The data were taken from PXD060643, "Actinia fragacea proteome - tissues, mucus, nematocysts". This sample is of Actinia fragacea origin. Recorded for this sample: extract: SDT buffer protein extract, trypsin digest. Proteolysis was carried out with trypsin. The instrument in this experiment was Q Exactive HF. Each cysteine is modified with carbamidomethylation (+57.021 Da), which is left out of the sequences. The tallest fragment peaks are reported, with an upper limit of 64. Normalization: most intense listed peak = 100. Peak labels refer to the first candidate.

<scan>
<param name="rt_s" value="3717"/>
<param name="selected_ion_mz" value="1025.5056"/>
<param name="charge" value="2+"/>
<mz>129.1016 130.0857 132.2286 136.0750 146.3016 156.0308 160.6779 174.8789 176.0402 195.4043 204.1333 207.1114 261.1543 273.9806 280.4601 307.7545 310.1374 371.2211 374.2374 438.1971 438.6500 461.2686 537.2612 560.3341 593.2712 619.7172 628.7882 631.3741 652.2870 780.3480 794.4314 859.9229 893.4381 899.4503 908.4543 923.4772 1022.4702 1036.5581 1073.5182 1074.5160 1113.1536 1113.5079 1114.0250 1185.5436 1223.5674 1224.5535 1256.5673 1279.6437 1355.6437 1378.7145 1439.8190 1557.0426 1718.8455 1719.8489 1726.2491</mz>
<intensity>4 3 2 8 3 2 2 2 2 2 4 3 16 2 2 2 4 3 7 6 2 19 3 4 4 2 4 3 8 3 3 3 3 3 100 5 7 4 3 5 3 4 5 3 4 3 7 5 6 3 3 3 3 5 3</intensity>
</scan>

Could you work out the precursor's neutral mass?
2048.997 Da, obtained as 2 × (m/z − 1.00728).

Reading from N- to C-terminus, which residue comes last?
K, lysine.

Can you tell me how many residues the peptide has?
19 residues.

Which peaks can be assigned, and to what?
908.4543	y17^2+
461.2686	y5
261.1543	y3
652.2870	int PPDQVD
136.0750	immonium Y
374.2374	y4
1256.5673	b11
438.1971	int PPDQ
923.4772	y9
1279.6437	y12
1719.8489	y16 isotope
204.1333	y2
560.3341	y6
310.1374	int PPD
129.1016	y1-18
1036.5581	y10
1718.8455	y16
899.4503	y17-18^2+
794.4314	y8
537.2612	int PPDQV
859.9229	y16^2+
130.0857	y1-17
1378.7145	y13
631.3741	y7
207.1114	a2

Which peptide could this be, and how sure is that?
YAPPDQVDQLEYAVSIGGK
Reliability: very high